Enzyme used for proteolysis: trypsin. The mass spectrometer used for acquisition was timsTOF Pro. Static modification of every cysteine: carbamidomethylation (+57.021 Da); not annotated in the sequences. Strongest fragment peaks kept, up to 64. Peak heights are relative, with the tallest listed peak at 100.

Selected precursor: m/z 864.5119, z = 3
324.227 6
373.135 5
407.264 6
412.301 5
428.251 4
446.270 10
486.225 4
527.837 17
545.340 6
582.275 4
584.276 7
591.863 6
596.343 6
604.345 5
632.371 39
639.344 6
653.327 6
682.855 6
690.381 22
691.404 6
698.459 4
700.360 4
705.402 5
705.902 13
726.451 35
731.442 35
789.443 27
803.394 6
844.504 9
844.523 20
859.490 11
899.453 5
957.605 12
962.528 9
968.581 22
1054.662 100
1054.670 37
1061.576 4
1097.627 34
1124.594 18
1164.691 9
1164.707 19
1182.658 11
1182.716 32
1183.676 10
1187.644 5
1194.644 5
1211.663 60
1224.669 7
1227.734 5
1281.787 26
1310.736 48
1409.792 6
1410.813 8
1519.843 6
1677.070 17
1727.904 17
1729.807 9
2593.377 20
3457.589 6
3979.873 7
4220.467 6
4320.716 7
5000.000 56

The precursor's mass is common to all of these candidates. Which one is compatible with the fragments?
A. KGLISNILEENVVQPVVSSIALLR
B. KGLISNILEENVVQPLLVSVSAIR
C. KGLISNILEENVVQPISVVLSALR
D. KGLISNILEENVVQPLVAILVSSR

The answer is B, KGLISNILEENVVQPLLVSVSAIR. Looking at matched b and y ions, we get 13 for A, 18 for B, 15 for C and 14 for D.

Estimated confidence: high
Marked peaks: {"internal-PLL": 324.227, "internal-EEN": 373.135, "internal-LISN": 428.251, "y4": 446.270, "y10^2": 527.837, "y5": 545.340, "y11^2": 591.863, "b6-17": 596.343, "y6": 632.371, "a7": 698.459, "b13^2": 705.402, "b7": 726.451, "y7": 731.442, "y8": 844.523, "y9": 957.605, "b9": 968.581, "y10": 1054.662, "b10": 1097.627, "y11-18": 1164.707, "y11": 1182.716, "b11-17": 1194.644, "b11": 1211.663, "y12": 1281.787, "b12": 1310.736, "b13": 1409.792, "b14-18": 1519.843}